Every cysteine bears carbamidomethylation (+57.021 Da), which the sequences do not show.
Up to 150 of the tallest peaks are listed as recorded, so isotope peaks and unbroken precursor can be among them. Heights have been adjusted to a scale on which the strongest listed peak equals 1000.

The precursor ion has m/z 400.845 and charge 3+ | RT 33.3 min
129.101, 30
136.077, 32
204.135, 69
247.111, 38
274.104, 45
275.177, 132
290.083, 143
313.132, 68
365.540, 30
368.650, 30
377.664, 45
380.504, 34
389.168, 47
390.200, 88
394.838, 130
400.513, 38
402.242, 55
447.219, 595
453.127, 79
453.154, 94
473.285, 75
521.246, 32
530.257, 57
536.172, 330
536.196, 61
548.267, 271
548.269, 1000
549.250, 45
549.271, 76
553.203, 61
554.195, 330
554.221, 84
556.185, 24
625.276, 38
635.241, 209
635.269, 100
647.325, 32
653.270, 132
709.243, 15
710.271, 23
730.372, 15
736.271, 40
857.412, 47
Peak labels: 136.08 Y immonium, 204.14 y(2), 274.10 int. TGD, 275.18 y(3), 290.08 b(2), 390.20 y(4), 394.84 prec-H2O+++, 447.22 y(5), 453.15 b(3), 530.26 y(6)-H2O, 536.17 b(4)-H2O, 548.27 y(6), 549.27 y(6) isotope, 554.20 b(4), 635.24 b(5)-H2O, 647.33 y(7), 653.27 b(5), 730.37 y(8)-H2O
Call: CEYTVTGDAGK 0.99
Intensity explained: 57%; Cleavages seen: 8 of 10; From protein: CUB domain-containing protein (D915_006521, A0A4E0R6V9); Location: 66-76; Precursor neutral mass: 1199.513 Da

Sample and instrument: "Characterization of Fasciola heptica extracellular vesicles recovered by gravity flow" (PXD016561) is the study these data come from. Organism: Fasciola hepatica. Recorded for this sample: material: extracellular vesicles from excretory-secretory products; time: adult stage, 5 h culture; extract: gravity flow dialysis isolation. Cleaved with trypsin.